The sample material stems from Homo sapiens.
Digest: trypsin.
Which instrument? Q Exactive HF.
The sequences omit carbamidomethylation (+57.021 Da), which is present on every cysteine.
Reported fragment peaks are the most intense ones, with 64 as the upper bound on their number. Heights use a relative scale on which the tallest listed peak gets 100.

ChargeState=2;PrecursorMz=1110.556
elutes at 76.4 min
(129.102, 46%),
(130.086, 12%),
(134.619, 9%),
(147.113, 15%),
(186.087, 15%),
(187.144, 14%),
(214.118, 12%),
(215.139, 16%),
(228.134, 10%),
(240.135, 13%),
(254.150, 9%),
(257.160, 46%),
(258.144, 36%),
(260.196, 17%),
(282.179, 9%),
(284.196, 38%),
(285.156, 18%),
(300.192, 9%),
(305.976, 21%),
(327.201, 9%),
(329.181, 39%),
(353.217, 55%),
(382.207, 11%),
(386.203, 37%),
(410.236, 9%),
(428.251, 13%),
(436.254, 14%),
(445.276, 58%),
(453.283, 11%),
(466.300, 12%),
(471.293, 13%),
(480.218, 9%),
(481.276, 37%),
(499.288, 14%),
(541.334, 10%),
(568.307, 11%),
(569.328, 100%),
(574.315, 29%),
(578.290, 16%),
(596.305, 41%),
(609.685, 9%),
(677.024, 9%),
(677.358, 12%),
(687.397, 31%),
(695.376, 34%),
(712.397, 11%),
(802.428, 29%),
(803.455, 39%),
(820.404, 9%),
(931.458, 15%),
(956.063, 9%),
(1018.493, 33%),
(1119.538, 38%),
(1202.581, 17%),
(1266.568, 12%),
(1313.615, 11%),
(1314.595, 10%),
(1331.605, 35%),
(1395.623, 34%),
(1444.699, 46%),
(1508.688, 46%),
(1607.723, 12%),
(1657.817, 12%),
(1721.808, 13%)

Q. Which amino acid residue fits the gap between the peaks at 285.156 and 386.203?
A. The residue matching the gap of 101.047 is threonine (T), residue mass 101.048.

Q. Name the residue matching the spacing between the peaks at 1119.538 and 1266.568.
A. Here the gap is 147.030, a match for methionine (M) with oxidation with its residue mass of 147.035.

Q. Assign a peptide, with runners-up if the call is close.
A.
1) GAGVTLNVLEM(ox)TSEDLENALK | 0.99

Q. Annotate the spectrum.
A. 129.102 y1-H2O | 130.086 y1-NH3 | 147.113 y1 | 186.087 b3 | 187.144 internal TL-CO | 214.118 internal NV | 215.139 internal TL | 228.134 internal LN | 240.135 internal GVT-H2O | 257.160 a4 | 258.144 internal GVT | 260.196 y2 | 285.156 b4 | 327.201 internal LNV | 329.181 internal TLN | 386.203 b5 | 428.251 y4-NH3 | 445.276 y4 | 471.293 a6 | 481.276 b6-H2O | 499.288 b6 | 574.315 y5 | 596.305 b7-NH3 | 687.397 y6 | 695.376 b8-NH3 | 712.397 b8 | 802.428 y7 | 931.458 y8 | 1018.493 y9 | 1119.538 y10 | 1202.581 y11-CH4SO | 1266.568 y11 | 1395.623 y12 | 1508.688 y13 | 1657.817 y15-CH4SO | 1721.808 y15

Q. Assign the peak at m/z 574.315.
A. m/z 574.315 is labelled y5, which refers to the last 5 residues (ENALK), charge 1+.

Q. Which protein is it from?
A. UDP-glucuronosyltransferase 1A7 (UGT1A7, Q9HAW7), residues 405 to 425 (shared; other genes: 8).

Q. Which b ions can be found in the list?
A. b3, b4, b5, b6 and b8.